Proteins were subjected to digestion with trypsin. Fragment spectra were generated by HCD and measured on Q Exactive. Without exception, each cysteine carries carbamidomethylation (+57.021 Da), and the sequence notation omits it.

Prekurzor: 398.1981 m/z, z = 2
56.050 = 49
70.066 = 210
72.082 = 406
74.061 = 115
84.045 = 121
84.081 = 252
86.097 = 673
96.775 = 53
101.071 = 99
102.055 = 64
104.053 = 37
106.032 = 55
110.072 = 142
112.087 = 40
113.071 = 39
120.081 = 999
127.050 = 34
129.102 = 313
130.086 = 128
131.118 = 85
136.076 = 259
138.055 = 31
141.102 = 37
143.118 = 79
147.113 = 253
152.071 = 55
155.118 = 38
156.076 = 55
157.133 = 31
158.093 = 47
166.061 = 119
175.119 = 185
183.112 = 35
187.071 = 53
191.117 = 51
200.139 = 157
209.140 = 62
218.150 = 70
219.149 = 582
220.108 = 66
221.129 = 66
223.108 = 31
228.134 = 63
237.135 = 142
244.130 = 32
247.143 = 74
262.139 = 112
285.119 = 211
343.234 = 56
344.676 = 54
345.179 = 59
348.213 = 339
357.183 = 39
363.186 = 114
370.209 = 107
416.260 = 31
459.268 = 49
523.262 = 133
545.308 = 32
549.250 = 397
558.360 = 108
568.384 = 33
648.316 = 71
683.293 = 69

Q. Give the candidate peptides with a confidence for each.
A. FVGETDK, 0.95

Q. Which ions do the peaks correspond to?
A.
120.081	immonium F
219.149	a2
72.082	immonium V
549.250	y5
129.102	y1-18
147.113	y1
84.081	immonium K-17
130.086	y1-17
84.045	immonium E-18
74.061	immonium T
363.186	y3
262.139	y2
247.143	b2
648.316	y6
102.055	immonium E
345.179	y3-18
244.130	y2-18

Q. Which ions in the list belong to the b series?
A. b2.

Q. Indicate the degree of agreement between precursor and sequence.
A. Taking 398.1978 as the calculated m/z, the error equals +0.8 ppm.